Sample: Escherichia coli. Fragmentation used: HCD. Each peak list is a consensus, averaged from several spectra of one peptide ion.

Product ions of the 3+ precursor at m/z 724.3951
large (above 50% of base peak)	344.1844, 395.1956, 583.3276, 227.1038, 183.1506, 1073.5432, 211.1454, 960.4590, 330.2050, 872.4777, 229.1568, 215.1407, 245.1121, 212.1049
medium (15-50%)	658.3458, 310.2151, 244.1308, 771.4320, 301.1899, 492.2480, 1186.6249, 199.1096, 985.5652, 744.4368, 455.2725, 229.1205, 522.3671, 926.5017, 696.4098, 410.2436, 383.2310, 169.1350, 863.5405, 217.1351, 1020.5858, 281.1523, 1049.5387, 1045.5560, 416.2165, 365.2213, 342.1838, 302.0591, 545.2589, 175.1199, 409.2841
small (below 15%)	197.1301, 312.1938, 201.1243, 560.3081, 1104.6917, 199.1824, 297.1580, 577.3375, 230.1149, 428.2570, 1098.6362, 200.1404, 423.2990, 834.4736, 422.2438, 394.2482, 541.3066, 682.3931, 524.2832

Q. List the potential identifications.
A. [Carbamyl]-IQDRFAEGILLTLIEDGPK
Probability: 0.99

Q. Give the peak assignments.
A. 301.1899 = y3 | 416.2165 = y4 | 541.3066 = y10-NH3++ | 545.2589 = y5 | 658.3458 = y6 | 771.4320 = y7 | 872.4777 = y8 | 960.4590 = b8 | 985.5652 = y9 | 1045.5560 = a9 | 1073.5432 = b9 | 1098.6362 = y10 | 1186.6249 = b10

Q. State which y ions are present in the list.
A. y3, y4, y5, y6, y7, y8, y9 and y10.

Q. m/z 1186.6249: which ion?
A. The m/z 1186.6249 peak is b10, meaning the first 10 residues (IQDRFAEGIL), charge 1+.

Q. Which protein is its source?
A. NADPH-dependent aldehyde reductase YqhD (yqhD, Q46856), residues 212 to 230.